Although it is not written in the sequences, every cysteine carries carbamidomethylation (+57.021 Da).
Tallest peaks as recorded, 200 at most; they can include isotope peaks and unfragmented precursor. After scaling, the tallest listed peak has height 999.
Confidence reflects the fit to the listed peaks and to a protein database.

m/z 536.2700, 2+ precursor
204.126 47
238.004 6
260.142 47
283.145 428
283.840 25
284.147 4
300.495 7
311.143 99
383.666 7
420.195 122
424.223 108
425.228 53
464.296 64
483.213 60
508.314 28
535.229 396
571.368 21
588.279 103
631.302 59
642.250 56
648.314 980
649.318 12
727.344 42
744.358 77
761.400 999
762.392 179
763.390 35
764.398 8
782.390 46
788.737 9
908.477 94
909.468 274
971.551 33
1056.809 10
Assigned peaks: 283.145 a2 | 284.147 a2 M+1 | 311.143 b2 | 420.195 y3 | 424.223 b3 | 425.228 b3 M+1 | 648.314 y5 | 649.318 y5 M+1 | 744.358 y6-17 | 761.400 y6 | 908.477 y7
Match: YFLLDNMR
Chance of being right: 0.99
Share of listed intensity explained: 66%; Bond coverage: 4 of 7; Observed mass: 1070.525 Da

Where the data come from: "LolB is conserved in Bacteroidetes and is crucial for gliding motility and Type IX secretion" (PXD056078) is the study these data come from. The sample material stems from Flavobacterium johnsoniae. The proteins underwent trypsin digestion. Instrument of acquisition: timsTOF Pro.